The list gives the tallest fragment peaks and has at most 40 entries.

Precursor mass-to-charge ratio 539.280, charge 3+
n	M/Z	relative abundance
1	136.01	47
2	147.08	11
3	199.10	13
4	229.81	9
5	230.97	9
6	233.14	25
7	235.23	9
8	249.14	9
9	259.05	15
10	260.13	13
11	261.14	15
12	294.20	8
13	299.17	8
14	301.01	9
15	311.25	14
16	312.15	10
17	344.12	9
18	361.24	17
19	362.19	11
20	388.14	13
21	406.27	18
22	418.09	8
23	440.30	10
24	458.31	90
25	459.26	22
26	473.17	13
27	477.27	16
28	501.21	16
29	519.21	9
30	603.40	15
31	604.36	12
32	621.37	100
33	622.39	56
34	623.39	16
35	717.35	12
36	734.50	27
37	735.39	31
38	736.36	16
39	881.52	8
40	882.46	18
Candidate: EEFITDFIYPTLK (near certain, 99%)
Modified residues: none
Formula: C78H114N14O23
Calculated mass: 1614.8181 Da
Cleavages seen: 9 of 12
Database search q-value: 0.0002
Source protein: Argininosuccinate synthase (argG, B8I1A1)
Protein positions: 66-78
Protein's organism: Ruminiclostridium cellulolyticum
Neutral mass: 1614.818 Da
Residues whose order the peaks leave open: T5-D6, T11-L12
Assignments:
mz,ion
147.08,y1
361.24,y3
458.31,y4
229.81,y4 2+
621.37,y5
734.50,y6
881.52,y7
259.05,b2
406.27,b3
519.21,b4
882.46,b7
440.30,y4-H2O
603.40,y5-H2O
388.14,b3-H2O
501.21,b4-H2O
230.97,a2
717.35,b6-H2O or y6-NH3
735.39,b6 or b12 2+
136.01,imm Y
459.26,y4 iso1

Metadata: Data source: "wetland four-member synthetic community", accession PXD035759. The sample: organism: Ruminiclostridium cellulolyticum + Desulfovibrio vulgaris + Methanospirillum hungatei + Methanosaeta concilii; strain: H10 + Hildenborough + JF-1 + GP6; material: cells (quad-culture cell pellet); medium: modified VM medium with 10 g/L cellulose. Cleaved with trypsin. Tandem mass spectra were obtained on LTQ Orbitrap Elite by means of HCD fragmentation. Low-resolution MS/MS; allow 0.5 m/z on fragment masses.